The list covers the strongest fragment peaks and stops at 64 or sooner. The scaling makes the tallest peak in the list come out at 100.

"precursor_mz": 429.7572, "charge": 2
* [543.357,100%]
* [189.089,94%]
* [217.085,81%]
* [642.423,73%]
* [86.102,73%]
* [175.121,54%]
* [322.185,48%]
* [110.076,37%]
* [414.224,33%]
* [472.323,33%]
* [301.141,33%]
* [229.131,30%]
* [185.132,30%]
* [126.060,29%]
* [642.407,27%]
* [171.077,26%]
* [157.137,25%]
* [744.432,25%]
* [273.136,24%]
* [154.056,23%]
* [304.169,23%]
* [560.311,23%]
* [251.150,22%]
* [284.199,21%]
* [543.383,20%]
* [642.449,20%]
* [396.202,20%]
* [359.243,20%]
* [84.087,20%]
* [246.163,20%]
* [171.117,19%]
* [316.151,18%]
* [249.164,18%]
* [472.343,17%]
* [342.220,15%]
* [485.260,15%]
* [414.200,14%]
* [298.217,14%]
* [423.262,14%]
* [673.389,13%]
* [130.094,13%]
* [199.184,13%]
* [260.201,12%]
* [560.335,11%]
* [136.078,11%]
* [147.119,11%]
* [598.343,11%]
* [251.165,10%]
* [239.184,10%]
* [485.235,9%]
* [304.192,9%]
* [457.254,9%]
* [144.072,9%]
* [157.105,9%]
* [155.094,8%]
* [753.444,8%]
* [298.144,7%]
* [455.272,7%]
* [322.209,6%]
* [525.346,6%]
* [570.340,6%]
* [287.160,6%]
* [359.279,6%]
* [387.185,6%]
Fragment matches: 175.121 y1 | 189.089 a2 | 217.085 b2 | 229.131 y2-NH3 | 284.199 internal VAL | 298.144 b3-H2O | 316.151 b3 | 342.220 y3-NH3 | 359.243 y3 | 387.185 b4 | 472.323 y4 | 543.357 y5 | 642.423 y6
Possible peptides:
#1 SEVALIAR, probability 99%
Mods: none
Bond coverage: 5 of 7
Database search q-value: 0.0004
Source protein: Aspartate--tRNA(Asp/Asn) ligase (aspS, A0A2T6SKF6)
Location: 142-149
Precursor neutral mass: 857.500 Da
Residues whose order the peaks leave open: S1-E2, I6-A7

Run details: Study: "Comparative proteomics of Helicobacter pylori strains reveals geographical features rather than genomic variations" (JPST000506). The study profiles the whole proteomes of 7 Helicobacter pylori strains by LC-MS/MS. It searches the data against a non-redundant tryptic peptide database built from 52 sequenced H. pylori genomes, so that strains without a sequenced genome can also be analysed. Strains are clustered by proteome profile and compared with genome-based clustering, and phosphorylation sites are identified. Sample details: organism: Helicobacter pylori. Proteins were subjected to digestion with trypsin.